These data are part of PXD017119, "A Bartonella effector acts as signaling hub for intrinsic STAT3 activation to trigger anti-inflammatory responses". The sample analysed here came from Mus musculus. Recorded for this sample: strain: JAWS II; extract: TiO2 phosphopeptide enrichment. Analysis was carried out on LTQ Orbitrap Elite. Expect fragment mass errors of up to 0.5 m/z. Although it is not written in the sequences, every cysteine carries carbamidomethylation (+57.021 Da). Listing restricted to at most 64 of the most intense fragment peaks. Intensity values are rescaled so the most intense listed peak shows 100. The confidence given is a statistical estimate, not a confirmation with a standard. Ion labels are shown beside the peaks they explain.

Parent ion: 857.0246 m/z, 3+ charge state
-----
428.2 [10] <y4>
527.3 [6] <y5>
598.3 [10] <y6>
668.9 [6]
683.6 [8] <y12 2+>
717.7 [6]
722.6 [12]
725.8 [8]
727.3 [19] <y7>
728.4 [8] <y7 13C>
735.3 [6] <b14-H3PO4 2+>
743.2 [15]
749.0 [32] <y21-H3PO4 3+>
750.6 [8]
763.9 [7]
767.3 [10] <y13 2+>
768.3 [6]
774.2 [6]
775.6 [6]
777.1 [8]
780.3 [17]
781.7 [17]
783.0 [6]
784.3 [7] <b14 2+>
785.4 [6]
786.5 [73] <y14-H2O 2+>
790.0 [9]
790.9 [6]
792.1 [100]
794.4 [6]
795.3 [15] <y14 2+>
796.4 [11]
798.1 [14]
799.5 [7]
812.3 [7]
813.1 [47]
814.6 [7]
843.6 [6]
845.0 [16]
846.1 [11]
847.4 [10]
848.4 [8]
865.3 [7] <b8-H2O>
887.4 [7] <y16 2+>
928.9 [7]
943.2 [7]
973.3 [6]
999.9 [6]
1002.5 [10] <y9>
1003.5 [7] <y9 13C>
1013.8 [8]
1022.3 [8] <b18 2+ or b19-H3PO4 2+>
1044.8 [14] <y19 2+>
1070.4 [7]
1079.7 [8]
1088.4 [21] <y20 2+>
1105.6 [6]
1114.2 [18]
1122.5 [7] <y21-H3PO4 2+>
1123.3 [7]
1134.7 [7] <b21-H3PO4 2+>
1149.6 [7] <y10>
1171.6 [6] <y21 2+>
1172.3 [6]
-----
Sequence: INS[Phospho]SGKESPGS[Phospho]SEFFQEAVSHGK - 0.30; else INS[Phospho]SGKESPGSS[Phospho]EFFQEAVSHGK - 0.20; else INSS[Phospho]GKESPGS[Phospho]SEFFQEAVSHGK - 0.20; else INSS[Phospho]GKESPGSS[Phospho]EFFQEAVSHGK - 0.10
From protein: Mesoderm induction early response protein 1 (Mier1, Q5UAK0)